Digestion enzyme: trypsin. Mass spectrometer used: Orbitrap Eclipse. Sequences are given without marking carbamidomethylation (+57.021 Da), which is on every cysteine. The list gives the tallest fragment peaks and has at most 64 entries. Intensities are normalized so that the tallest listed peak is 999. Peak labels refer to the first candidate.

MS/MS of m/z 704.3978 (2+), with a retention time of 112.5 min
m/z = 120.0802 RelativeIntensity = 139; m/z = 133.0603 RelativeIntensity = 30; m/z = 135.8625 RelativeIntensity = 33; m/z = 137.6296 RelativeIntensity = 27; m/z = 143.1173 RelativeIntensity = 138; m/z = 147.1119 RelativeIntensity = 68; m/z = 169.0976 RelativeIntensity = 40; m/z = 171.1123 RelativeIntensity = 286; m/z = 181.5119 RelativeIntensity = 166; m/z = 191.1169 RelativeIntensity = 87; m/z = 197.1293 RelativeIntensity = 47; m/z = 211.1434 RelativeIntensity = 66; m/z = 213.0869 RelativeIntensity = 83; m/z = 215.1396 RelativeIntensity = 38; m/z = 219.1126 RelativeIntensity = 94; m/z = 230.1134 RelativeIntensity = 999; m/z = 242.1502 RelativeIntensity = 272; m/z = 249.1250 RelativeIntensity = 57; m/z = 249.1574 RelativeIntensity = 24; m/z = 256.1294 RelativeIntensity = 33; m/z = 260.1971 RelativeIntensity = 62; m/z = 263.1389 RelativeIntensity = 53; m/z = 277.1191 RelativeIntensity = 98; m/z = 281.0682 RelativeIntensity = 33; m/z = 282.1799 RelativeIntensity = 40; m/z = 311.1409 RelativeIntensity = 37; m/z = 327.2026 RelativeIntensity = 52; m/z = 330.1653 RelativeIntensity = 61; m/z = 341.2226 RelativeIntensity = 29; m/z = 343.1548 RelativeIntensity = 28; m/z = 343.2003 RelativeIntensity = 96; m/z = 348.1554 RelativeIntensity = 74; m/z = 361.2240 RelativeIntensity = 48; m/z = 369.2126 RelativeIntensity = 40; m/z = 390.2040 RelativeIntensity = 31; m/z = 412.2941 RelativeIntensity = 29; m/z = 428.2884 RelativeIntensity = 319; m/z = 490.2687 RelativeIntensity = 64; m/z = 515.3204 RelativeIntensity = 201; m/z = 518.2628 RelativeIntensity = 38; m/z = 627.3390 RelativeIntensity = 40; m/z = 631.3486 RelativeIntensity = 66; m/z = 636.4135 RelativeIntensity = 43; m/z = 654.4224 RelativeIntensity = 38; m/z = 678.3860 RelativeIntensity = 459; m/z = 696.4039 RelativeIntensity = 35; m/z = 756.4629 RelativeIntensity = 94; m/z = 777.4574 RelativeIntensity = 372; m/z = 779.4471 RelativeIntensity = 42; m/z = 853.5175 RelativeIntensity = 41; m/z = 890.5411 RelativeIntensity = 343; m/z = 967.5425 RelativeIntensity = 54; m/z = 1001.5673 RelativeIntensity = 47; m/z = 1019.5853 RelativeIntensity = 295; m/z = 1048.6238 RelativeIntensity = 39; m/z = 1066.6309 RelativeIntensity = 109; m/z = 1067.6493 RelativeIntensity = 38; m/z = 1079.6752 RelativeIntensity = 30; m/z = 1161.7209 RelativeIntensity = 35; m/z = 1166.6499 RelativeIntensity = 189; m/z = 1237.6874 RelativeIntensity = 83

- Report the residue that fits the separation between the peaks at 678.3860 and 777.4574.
  gap=99.0714; residue=valine (V); residue mass=99.0684

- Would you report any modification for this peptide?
  No, none to report.

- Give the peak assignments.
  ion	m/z
y1	147.1119
y2	260.1971
y4	428.2884
y5	515.3204
y6	678.3860
y7	777.4574
y8	890.5411
y9	1019.5853
y10	1166.6499
y11	1237.6874
b2	171.1123
b3	242.1502
b5	518.2628
b6	631.3486
y9-H2O	1001.5673
a2	143.1173
a5	490.2687
internal-PA	169.0976
internal-AF-CO	191.1169
internal-AF	219.1126
internal-FE-CO	249.1250
internal-SPA	256.1294
internal-VY	263.1389
internal-FE	277.1191
internal-PAI	282.1799
internal-AFE	348.1554
internal-SPAI	369.2126
internal-FEL	390.2040
Imm-F	120.0802

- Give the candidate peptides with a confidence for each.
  {"GLAFELVYSPAIK": "99%"}